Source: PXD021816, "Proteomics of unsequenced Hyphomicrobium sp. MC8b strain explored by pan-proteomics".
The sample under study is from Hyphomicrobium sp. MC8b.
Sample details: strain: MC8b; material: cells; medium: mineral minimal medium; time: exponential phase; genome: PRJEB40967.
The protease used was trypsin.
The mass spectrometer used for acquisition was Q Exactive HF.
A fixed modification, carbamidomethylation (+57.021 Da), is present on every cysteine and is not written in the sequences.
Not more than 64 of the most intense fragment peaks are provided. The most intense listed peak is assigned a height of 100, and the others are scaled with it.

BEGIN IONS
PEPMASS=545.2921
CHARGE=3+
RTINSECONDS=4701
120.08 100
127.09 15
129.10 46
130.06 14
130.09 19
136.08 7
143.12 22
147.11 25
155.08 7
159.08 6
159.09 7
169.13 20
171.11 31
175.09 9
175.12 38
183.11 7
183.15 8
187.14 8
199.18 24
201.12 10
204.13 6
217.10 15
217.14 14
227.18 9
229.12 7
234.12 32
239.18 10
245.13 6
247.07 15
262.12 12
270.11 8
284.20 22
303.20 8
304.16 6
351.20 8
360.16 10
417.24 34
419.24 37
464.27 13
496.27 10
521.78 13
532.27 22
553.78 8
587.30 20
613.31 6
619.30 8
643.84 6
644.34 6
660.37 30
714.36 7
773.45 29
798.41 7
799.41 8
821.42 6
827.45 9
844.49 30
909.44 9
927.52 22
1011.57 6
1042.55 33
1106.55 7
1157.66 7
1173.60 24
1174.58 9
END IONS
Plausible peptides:
#1 IGLLMDM[Oxidation]ALKDLER - 0.99
Modifications: oxidation on M7
Molecular formula: C70H124N18O22S2
Precursor mass error: -2.1 ppm
Matched intensity: 39%
Bond coverage: 12 of 13
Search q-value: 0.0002
Observed mass: 1632.854 Da
Residues whose order the peaks leave open: I1-G2
Explained peaks:
143.12	a2
171.11	b2
175.12	y1
284.20	b3
304.16	y2
360.16	int. LMD
417.24	y3
464.27	y8-CH4SO++
496.27	y8++
521.78	y9-CH4SO++
532.27	y4
553.78	y9++
587.30	y10-CH4SO++
619.30	y10++
660.37	y5
773.45	y6
844.49	y7
927.52	y8-CH4SO
1042.55	y9-CH4SO
1106.55	y9